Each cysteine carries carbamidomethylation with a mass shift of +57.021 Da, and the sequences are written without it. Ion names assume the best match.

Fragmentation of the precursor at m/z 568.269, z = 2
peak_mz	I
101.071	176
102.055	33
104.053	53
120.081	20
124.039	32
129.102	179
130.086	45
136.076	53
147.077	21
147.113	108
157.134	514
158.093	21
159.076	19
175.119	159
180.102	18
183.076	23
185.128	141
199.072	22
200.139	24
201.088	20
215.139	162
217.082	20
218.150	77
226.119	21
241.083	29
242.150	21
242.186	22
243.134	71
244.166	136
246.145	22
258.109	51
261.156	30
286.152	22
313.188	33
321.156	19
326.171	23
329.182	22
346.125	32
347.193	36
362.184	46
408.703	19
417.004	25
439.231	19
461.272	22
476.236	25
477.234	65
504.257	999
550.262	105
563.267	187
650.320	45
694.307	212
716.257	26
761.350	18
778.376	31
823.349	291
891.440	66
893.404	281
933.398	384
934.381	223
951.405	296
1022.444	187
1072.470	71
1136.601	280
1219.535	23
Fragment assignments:
157.134: a2+
933.398: y8-H2O+
951.405: y8+
823.349: y7+
934.381: y8-NH3+
694.307: y6+
563.267: y5+
129.102: y1-H2O+
101.071: immonium Q
185.128: b2+
147.113: y1+
218.150: y2+
104.053: immonium M
258.109: int QE
130.086: y1-NH3+
347.193: y3+
102.055: immonium E
313.188: b3+
346.125: int SEE
476.236: y4+
200.139: y2-H2O+
183.076: int EA-H2O
199.072: int SE-H2O
329.182: y3-H2O+
242.150: int IQ
217.082: int SE
201.088: int EA
Suggested sequence: AIQEMSEEAK - high, 99%
Modified residues: none | Monoisotopic mass: 1134.5227 Da | Intensity explained: 50% | Backbone bonds with an ion: 8 of 9 | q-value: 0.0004 | Measured neutral mass: 1134.523 Da | Residues whose order the peaks leave open: A1-I2

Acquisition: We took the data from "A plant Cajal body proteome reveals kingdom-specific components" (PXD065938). The origin of the sample is Nicotiana benthamiana. Sample details: material: leaf nuclear fractions and isolated Cajal bodies; extract: fluorescence-activated sorted nuclei and particles, crosslink reversed; method: label-free, Orbitrap Exploris 480, top20 HCD; pooled peak list. Enzymatic digestion was performed using trypsin. These are deconvoluted peaks, so an ion of higher charge, the precursor included, can appear at its 1+ m/z.